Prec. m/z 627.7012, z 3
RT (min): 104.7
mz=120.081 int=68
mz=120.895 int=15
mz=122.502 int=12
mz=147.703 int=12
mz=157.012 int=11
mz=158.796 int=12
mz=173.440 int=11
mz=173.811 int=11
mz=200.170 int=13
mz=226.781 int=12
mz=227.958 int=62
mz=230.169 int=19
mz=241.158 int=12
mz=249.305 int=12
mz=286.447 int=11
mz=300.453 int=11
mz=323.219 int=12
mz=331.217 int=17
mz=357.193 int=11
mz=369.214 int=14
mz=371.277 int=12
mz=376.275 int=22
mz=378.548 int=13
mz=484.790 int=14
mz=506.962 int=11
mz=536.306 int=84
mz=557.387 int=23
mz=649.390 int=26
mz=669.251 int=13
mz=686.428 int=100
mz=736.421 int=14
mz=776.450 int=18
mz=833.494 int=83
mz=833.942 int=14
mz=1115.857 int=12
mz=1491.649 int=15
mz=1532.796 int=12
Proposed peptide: (tmt)-TLIEFIAQSIC(cam)K(tmt)
Certainty: 99%
Chemical formula: C80[13C]8H147N17[15N]2O23S; Backbone bonds with an ion: 8 of 11
Annotation: 120.081 = F immonium; 230.169 = tag ion; 331.217 = b1; 376.275 = y1; 536.306 = y2; 557.387 = b3; 649.390 = y3; 686.428 = b4; 736.421 = y4; 833.494 = b5

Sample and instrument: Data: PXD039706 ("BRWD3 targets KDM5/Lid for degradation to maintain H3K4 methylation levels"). Organism: Drosophila melanogaster. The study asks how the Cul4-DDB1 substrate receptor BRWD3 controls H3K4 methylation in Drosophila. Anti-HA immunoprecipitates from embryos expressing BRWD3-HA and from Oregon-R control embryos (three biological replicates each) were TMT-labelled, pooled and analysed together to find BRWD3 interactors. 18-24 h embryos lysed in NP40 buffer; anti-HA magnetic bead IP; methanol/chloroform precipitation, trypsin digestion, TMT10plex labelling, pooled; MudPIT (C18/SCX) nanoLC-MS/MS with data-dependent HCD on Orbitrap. Conditions of this sample: material: embryos; time: 18-24 h after egg laying; extract: anti-HA immunoprecipitation; mixed conditions: BRWD3-HA IP and Oregon-R control IP, 3 replicates each. Protease used: trypsin. Instrument and fragmentation method: Orbitrap Fusion, HCD.